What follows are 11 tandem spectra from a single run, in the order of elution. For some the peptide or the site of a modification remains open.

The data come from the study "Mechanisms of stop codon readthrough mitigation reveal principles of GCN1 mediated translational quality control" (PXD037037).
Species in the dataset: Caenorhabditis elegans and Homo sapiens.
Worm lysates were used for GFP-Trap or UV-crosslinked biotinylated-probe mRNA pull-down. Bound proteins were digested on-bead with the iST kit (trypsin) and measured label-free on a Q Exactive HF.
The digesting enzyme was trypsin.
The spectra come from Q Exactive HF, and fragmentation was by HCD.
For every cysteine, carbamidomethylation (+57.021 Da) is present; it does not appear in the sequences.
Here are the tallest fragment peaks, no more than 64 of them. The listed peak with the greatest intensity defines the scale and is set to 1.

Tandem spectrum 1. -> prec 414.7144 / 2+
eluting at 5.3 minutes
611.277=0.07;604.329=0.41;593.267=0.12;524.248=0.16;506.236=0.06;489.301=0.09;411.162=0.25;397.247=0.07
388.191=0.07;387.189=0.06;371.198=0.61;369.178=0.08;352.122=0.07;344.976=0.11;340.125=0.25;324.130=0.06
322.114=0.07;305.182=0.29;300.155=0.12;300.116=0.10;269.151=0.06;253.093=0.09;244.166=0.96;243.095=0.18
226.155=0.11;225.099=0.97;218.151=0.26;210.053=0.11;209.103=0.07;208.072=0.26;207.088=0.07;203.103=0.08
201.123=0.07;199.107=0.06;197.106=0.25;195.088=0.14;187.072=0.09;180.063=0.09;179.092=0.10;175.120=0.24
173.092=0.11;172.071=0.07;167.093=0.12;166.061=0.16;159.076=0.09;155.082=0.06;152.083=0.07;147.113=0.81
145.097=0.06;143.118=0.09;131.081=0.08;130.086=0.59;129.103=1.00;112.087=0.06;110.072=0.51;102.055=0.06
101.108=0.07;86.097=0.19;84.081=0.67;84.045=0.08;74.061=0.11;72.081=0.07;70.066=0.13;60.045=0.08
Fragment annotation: nothing assigned
Proposed peptide: no reliable match

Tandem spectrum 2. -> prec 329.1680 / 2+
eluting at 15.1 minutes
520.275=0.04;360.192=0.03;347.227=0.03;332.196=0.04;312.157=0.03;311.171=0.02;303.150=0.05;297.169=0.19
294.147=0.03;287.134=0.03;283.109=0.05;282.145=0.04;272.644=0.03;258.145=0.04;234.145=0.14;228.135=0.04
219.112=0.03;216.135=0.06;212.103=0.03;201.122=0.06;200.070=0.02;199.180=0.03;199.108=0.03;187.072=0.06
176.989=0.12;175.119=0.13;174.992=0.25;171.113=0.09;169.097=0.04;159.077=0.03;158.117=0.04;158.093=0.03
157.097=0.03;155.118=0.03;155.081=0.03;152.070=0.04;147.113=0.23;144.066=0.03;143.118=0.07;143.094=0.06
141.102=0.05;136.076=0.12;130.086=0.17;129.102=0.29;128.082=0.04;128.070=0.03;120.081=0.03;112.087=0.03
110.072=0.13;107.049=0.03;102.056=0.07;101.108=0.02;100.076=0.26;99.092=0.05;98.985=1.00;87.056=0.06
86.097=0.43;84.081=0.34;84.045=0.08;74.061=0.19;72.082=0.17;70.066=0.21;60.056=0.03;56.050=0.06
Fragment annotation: nothing assigned
Proposed peptide: not identified

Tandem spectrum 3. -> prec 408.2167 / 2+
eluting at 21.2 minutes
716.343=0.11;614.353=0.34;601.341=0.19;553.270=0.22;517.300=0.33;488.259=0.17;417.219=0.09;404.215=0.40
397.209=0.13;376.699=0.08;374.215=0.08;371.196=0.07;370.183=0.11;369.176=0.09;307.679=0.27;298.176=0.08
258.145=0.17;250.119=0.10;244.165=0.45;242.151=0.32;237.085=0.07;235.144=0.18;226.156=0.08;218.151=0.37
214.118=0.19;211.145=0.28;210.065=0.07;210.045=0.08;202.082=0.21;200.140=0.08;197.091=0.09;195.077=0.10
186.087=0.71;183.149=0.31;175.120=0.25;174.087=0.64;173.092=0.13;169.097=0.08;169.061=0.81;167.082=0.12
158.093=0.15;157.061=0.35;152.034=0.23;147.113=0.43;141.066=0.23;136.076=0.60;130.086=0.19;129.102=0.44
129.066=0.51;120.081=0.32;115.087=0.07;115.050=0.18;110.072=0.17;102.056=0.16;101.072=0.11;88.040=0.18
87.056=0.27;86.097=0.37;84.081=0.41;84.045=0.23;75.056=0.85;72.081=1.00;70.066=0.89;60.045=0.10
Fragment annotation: 147.113 (y1), 218.151 (y2), 404.215 (y4), 517.300 (y5), 614.353 (y6), 307.679 (y6++), 202.082 (b2), 129.102 (y1-H2O), 130.086 (y1-NH3), 200.140 (y2-H2O), 87.056 (a1), 174.087 (a2), 298.176 (SPL internal), 371.196 (LGEA internal), 397.209 (PLGE internal), 60.045 (immonium S), 70.066 (immonium P), 84.045 (immonium E-H2O), 84.081 (immonium K-NH3), 86.097 (immonium L/I), 102.056 (immonium E)
Proposed peptide: NSPLGEAK (fairly confident, 85%)
Matched intensity: 37% | Bonds covered: 5 of 7 | Order not shown by the fragments: N1-S2, G5-E6

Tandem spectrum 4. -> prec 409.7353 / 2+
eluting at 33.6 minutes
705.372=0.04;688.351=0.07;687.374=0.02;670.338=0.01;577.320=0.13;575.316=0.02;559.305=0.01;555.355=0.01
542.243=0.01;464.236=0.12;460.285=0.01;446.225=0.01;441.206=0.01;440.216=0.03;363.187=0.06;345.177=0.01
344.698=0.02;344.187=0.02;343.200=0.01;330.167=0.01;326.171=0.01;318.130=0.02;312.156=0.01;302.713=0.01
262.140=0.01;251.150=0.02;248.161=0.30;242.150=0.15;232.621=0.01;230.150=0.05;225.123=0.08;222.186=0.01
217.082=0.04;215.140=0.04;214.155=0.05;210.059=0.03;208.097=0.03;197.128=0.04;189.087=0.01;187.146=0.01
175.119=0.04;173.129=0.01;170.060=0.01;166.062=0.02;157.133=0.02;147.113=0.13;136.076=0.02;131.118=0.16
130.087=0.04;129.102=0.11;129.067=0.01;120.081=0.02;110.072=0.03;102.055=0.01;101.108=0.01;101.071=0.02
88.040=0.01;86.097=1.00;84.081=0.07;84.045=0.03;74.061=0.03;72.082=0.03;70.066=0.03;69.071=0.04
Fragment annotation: 147.113 (y1), 248.161 (y2), 363.187 (y3), 464.236 (y4), 232.621 (y4++), 577.320 (y5), 705.372 (y6), 242.150 (b2), 129.102 (y1-H2O), 130.087 (y1-NH3), 230.150 (y2-H2O), 345.177 (y3-H2O), 446.225 (y4-H2O), 559.305 (y5-H2O), 687.374 (y6-H2O), 688.351 (y6-NH3), 344.187 (y6-H2O++), 225.123 (b2-NH3), 214.155 (a2), 187.146 (IT-CO internal), 189.087 (TD-CO internal), 197.128 (IT-H2O internal), 215.140 (IT internal), 217.082 (TD internal), 312.156 (ITD-H2O internal), 318.130 (TDT internal), 330.167 (ITD internal), 343.200 (QIT internal), 74.061 (immonium T), 84.045 (immonium Q-NH3), 84.081 (immonium K-NH3), 86.097 (immonium L/I), 88.040 (immonium D), 101.071 (immonium Q), 101.108 (immonium K)
Proposed peptide: IQITDTK (confident, 98%)
Matched intensity: 80% | Bonds covered: 6 of 6 | Order not shown by the fragments: none

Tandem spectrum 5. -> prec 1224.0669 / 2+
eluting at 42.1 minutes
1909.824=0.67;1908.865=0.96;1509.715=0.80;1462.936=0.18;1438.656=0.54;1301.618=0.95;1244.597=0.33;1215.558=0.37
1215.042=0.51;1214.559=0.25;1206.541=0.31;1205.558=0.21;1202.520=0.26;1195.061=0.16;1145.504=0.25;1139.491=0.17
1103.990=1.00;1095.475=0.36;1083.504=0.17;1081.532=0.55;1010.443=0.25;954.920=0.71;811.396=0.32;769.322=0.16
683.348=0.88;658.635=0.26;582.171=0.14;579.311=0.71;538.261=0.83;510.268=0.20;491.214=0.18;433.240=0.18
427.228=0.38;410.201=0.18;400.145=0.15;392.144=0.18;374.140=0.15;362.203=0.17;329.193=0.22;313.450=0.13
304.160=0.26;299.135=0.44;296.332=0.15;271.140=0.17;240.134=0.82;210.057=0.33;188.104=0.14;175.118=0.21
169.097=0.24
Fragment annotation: nothing assigned
Proposed peptide: no confident match

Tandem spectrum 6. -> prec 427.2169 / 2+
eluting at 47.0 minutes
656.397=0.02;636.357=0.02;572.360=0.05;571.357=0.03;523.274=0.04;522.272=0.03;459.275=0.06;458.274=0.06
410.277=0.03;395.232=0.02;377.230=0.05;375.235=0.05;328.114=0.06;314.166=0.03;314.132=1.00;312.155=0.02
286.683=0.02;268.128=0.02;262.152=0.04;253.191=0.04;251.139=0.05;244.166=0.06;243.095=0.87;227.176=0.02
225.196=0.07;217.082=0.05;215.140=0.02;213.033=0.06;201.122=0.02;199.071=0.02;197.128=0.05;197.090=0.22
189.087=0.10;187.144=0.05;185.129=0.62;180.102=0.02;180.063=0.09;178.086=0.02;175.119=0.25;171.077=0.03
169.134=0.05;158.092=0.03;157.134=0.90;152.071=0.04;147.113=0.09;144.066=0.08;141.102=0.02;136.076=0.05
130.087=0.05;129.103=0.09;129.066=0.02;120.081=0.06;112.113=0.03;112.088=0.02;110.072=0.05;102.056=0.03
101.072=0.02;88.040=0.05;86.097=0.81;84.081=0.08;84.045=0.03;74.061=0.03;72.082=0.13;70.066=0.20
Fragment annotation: nothing assigned
Proposed peptide: unassigned

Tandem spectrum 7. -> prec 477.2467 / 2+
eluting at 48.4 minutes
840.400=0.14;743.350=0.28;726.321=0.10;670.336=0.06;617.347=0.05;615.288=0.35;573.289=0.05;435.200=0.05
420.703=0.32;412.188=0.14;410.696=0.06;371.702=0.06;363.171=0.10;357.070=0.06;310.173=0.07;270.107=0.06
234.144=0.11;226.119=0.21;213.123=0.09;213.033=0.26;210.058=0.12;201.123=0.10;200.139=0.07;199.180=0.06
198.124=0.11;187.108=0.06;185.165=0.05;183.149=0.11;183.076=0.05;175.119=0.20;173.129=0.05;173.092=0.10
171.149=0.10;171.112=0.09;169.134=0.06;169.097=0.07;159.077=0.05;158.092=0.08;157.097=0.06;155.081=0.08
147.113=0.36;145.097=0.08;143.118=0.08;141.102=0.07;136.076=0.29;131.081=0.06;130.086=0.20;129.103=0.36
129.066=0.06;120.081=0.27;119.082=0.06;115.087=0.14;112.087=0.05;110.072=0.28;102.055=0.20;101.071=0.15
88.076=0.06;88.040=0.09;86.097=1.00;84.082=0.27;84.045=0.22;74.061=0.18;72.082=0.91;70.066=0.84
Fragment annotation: 175.119 (y1), 615.288 (y4), 743.350 (y5), 840.400 (y6), 420.703 (y6++), 158.092 (y1-NH3), 435.200 (y3-NH3), 726.321 (y5-NH3), 412.188 (y6-NH3++), 183.149 (a2), 70.066 (immonium P), 84.045 (immonium Q-NH3), 86.097 (immonium L/I), 101.071 (immonium Q), 112.087 (immonium R-NH3), 136.076 (immonium Y)
Proposed peptide: IPQYNYR (leaning, 75%)

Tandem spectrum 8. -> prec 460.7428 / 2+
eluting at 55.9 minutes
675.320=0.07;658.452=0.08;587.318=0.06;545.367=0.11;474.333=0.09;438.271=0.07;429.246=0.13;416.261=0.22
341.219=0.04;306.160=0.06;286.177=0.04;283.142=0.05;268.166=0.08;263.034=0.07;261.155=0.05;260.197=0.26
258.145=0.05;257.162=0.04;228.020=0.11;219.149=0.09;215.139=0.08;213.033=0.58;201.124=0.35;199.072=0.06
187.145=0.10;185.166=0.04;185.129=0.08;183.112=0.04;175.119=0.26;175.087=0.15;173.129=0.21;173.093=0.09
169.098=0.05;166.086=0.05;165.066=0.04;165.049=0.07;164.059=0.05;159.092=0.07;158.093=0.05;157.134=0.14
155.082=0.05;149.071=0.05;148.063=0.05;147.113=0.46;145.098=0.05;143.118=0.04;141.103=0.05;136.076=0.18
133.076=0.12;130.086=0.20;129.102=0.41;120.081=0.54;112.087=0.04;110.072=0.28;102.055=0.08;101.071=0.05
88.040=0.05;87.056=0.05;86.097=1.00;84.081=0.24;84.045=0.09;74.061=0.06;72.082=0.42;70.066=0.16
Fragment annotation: nothing assigned
Proposed peptide: not identified

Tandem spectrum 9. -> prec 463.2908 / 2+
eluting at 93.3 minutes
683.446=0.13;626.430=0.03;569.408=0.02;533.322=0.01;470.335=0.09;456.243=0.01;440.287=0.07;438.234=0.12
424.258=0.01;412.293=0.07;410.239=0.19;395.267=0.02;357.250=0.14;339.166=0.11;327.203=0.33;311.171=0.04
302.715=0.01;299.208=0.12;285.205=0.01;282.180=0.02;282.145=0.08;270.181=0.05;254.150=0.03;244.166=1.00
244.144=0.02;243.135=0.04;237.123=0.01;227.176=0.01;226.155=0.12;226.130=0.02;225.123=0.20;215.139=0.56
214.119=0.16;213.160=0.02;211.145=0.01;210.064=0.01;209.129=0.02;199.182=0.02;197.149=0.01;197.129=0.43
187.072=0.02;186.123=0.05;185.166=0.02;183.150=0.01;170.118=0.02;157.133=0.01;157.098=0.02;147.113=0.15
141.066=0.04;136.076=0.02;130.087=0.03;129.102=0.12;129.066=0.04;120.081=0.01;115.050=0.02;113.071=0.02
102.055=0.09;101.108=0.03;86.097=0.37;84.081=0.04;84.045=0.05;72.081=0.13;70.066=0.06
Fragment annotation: 147.113 (y1), 244.166 (y2), 357.250 (y3), 470.335 (y4), 569.408 (y5), 285.205 (y5++), 626.430 (y6), 683.446 (y7), 243.135 (b2), 456.243 (b5), 129.102 (y1-H2O), 130.087 (y1-NH3), 226.155 (y2-H2O), 225.123 (b2-H2O), 282.145 (b3-H2O), 339.166 (b4-H2O), 438.234 (b5-H2O), 102.055 (a1), 215.139 (a2), 115.050 (GG internal), 157.098 (GV internal), 183.150 (IP-CO internal), 185.166 (VI-CO internal), 199.182 (II-CO internal), 211.145 (IP internal), 213.160 (VI internal), 214.119 (GGV internal), 227.176 (II internal), 270.181 (GVI internal), 327.203 (LGGV internal), 70.066 (immonium P), 72.081 (immonium V), 84.045 (immonium E-H2O), 84.081 (immonium K-NH3), 86.097 (immonium L/I), 101.108 (immonium K)
Proposed peptide: ELGGVIIPK (confident, 98%)
Matched intensity: 77% | Bonds covered: 7 of 8 | Order not shown by the fragments: E1-L2

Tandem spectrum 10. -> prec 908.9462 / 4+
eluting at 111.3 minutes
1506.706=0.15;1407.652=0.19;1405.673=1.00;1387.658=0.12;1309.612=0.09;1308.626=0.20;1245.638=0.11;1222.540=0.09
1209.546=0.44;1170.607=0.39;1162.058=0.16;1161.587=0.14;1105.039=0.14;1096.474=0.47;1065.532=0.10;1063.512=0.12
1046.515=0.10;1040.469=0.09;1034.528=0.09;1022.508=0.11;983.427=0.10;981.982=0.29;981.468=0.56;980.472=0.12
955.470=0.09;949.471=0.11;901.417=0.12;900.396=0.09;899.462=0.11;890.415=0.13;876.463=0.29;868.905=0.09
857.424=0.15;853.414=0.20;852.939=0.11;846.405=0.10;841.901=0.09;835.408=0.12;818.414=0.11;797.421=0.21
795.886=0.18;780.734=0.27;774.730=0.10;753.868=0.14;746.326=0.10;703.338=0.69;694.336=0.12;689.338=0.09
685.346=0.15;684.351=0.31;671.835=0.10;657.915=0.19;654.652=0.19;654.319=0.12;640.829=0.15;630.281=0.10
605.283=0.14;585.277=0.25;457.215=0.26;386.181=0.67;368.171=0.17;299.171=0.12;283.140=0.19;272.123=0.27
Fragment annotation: nothing assigned
Proposed peptide: unknown

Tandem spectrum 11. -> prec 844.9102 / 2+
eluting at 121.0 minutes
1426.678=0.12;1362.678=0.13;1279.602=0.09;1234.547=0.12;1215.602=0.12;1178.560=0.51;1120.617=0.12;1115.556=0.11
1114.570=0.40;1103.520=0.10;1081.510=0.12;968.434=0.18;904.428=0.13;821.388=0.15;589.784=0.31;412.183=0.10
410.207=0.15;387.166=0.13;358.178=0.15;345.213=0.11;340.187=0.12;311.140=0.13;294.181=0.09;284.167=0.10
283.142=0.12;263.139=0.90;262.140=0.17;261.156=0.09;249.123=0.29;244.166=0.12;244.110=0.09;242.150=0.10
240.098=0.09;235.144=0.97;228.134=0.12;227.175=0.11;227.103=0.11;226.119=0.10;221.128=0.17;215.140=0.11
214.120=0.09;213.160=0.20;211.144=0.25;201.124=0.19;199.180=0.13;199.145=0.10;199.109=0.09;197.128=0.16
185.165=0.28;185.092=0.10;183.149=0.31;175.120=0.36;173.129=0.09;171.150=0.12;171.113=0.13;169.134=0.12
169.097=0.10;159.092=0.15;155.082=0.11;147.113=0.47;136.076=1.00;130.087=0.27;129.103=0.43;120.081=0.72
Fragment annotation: 147.113 (y1), 262.140 (y2), 821.388 (y7), 968.434 (y8), 1081.510 (y9), 1178.560 (y10), 589.784 (y10++), 1279.602 (y11), 1426.678 (y12), 263.139 (b2), 410.207 (b3), 129.103 (y1-H2O), 130.087 (y1-NH3), 904.428 (y8-CH4SO), 1114.570 (y10-CH4SO), 1362.678 (y12-CH4SO), 235.144 (a2), 171.113 (TP-CO internal), 183.149 (PL-CO internal), 199.109 (TP internal), 211.144 (PL internal), 221.128 (FT-CO internal), 249.123 (FT internal), 283.142 (YF-CO internal), 311.140 (YF internal), 358.178 (PLM[+15.9949] internal), 120.081 (immonium F), 136.076 (immonium Y)
Proposed peptide: VYFTPLM[+15.9949]TSEELDK (fairly confident, 95%)
Matched intensity: 66% | Bonds covered: 8 of 13 | Order not shown by the fragments: V1-Y2, T8-L12